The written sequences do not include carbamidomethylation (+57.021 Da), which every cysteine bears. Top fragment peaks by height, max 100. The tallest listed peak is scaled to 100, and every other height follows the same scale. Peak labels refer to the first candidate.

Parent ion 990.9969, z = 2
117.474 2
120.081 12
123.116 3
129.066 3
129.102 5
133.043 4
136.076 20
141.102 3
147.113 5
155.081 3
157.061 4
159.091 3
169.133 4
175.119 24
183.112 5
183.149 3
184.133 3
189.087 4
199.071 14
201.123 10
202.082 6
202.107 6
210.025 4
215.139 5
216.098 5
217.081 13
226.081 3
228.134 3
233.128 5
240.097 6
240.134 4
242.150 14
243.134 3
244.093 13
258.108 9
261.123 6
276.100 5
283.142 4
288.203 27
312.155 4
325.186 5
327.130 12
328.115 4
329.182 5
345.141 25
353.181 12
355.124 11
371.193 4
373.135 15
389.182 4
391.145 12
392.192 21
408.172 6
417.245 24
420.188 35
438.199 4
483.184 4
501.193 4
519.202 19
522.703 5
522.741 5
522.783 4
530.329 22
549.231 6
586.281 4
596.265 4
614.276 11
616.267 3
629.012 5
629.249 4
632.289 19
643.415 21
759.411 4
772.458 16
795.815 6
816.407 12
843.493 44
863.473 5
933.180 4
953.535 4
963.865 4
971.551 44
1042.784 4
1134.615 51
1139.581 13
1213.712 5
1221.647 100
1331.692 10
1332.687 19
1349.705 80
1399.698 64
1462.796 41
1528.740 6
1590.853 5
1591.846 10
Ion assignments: y(1) +R 175.12; y(2) +L 288.20; y(3) +E 417.25; y(4) +I 530.33; y(5) +I 643.42; y(6) +E 772.46; y(7) +A 843.49; y(8) +Q 971.55; y(9) +Y 1134.62; y(10) +S 1221.65; y(11) +Q 1349.71; y(12) +L 1462.80; y(13) +Q 1590.85; b(4) 391.15; b(5) +Q 519.20; b(6) +L 632.29; y(8)-H2O 953.54; y(11)-H2O 1331.69; y(11)-NH3 1332.69; b(2)-H2O 157.06; b(3)-H2O 244.09; b(4)-H2O 373.14; b(5)-H2O 501.19; b(6)-H2O 614.28; int(SE-CO) 189.09; int(SE-H2O) 199.07; int(EI-CO) 215.14; int(QS) 216.10; int(SE) 217.08; int(EQ-H2O) 240.10; int(QL) 242.15; int(EI) 243.13; int(EQ) 258.11; int(SEQ-H2O) 327.13; int(LQS) 329.18; int(SEQ) 345.14; int(EQL-H2O) 353.18; int(EQL) 371.19; imm Y 136.08; y(13) 13C 1591.85
Hits:
#1 SSSEQLQSYQAEIIELR (confidence 99%)
Molecular formula: C84H137N23O32
Calculated mass: 1979.9800 Da
Matched intensity: 68%
Bonds covered: 13 of 16
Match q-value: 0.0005
Observed mass: 1979.979 Da
Specificity: one end was not made by the enzyme
Order not shown by the fragments: S1-E4

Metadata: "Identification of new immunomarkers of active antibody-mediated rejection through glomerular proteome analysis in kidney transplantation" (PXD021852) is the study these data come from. This sample is of Homo sapiens origin. Proteins were subjected to digestion with trypsin. Measurements were performed with Orbitrap Fusion Lumos as the instrument.